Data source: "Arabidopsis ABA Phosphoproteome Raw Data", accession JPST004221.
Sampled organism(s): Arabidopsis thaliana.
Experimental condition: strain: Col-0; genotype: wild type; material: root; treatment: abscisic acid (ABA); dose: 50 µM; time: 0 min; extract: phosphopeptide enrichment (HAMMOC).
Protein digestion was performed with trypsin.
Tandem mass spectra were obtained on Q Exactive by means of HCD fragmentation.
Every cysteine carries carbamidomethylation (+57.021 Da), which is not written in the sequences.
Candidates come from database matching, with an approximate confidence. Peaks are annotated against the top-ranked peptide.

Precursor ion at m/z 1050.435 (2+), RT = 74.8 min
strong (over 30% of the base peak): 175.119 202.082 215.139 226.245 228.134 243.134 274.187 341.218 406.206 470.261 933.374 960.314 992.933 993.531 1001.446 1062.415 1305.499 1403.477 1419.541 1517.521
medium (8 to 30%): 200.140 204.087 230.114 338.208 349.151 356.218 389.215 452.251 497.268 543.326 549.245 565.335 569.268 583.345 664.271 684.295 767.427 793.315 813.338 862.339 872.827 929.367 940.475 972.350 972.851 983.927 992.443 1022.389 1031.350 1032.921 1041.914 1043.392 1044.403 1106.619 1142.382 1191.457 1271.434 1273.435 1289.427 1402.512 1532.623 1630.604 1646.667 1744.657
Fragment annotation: 175.119: y1 | 200.140: internal-LN-CO | 215.139: a2 | 228.134: internal-LN | 243.134: b2 | 274.187: y2 | 338.208: b3-H2O | 341.218: internal-LLN | 356.218: b3 | 389.215: y3 | 452.251: b4-H2O | 470.261: b4 | 549.245: y4 | 565.335: b5-H2O | 583.345: b5 | 664.271: y5 | 793.315: y6 | 862.339: y7-H3PO4 | 872.827: y14 2+ | 929.367: y15 2+ | 933.374: y8-H3PO4 | 940.475: b8 | 960.314: y7 | 1001.446: prec-H3PO4 2+ | 1031.350: y8 | 1041.914: prec-NH3 2+ | 1062.415: y9-H3PO4 | 1142.382: y9-H2O | 1191.457: y10-H3PO4 | 1271.434: y10-H2O | 1289.427: y10 | 1305.499: y11-H3PO4 | 1403.477: y11 | 1517.521: y12 | 1532.623: y13-H3PO4 | 1630.604: y13 | 1646.667: y14-H3PO4 | 1744.657: y14
Potential peptides:
1. ELLNLNNEEAS[Phospho]EDCDVR | confident, 99%
Mods: phosphorylation on S11
Formula: C80H131N24O38PS
Matched intensity: 61%
Bond coverage: 15 of 16
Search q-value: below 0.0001